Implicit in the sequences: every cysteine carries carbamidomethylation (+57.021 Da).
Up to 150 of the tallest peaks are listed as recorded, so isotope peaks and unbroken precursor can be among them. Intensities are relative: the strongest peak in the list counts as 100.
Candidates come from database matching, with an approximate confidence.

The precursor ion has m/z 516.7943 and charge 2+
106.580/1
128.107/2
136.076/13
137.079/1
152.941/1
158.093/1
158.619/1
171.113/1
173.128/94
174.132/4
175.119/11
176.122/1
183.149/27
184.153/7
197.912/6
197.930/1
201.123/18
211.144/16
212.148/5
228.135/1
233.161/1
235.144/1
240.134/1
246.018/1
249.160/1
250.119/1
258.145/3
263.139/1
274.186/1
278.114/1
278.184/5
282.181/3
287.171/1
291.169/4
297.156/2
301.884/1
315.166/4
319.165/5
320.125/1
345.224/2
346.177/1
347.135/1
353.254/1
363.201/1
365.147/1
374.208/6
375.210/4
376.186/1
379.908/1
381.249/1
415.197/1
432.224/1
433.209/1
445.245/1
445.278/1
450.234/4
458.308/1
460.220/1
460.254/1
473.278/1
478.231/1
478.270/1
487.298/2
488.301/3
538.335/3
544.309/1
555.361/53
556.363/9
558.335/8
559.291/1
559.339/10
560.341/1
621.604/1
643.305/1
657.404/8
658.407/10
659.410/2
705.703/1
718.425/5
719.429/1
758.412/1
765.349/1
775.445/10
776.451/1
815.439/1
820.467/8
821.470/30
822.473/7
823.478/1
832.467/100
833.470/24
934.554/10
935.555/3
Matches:
1) SLGGYPLAVR - very strong, 99%
Share of listed intensity explained: 75%
Protein match: Uridylate-specific endoribonuclease (ENDOU, P21128)
Location: 376-385
Measured neutral mass: 1031.574 Da
Fragment annotation: {"136.076": "Y immonium", "137.079": "Y immonium isotope", "158.093": "y1-NH3", "171.113": "internal LG", "173.128": "a2", "174.132": "a2 isotope", "175.119": "y1", "176.122": "y1 isotope", "183.149": "internal PL-CO", "184.153": "internal PL-CO isotope", "201.123": "b2", "211.144": "internal PL", "212.148": "internal PL isotope", "228.135": "internal LGG", "240.134": "b3-H2O", "258.145": "b3", "274.186": "y2", "278.114": "internal GGY", "278.184": "y5++", "282.181": "internal PLA", "287.171": "a4", "297.156": "b4-H2O", "315.166": "b4", "345.224": "y3", "374.208": "internal YPL", "381.249": "internal PLAV", "445.245": "internal YPLA", "450.234": "a5", "458.308": "y4", "460.220": "b5-H2O", "473.278": "y9++", "478.231": "b5", "538.335": "y5-NH3", "555.361": "y5", "556.363": "y5 isotope", "718.425": "y6", "719.429": "y6 isotope", "758.412": "y7-NH3", "775.445": "y7", "776.451": "y7 isotope", "815.439": "y8-NH3", "832.467": "y8", "833.470": "y8 isotope"}

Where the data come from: Taxon: Homo sapiens. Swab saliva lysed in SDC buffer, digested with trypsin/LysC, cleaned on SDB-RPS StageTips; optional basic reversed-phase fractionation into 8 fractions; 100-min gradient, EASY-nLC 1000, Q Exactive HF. Recorded for this sample: material: saliva; clinical group: healthy; fraction: 5. Precursors were fragmented using HCD.